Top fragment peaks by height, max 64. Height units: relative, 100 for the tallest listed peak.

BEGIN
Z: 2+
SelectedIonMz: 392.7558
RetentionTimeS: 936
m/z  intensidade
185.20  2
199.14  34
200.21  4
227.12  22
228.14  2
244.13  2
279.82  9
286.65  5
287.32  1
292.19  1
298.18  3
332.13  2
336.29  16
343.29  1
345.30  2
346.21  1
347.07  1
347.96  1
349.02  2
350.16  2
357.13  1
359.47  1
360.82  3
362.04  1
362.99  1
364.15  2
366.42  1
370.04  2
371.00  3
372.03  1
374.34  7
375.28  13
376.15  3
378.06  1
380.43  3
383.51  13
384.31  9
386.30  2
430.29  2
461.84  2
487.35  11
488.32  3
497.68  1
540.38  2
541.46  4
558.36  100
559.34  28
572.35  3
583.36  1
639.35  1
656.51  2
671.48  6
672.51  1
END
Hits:
* LLASRPK (confidence 0.90)
Mods: none; Bonds covered: 4 of 6; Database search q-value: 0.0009; Measured neutral mass: 783.497 Da; Order taken from the database: S4-R5, P6-K7
Labelled peaks:
487.35	y4
558.36	y5
279.82	y5++
671.48	y6
336.29	y6++
227.12	b2
298.18	b3
541.46	b5
540.38	y5-H2O
199.14	a2
488.32	y4 M+1
559.34	y5 M+1
672.51	y6 M+1

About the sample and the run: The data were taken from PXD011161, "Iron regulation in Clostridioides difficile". Organism: Clostridioides difficile 050-P50-2011. For digestion, trypsin was used. Recorded with CID fragmentation (instrument: LTQ Orbitrap Elite). Fragment m/z values are accurate only to about 0.5.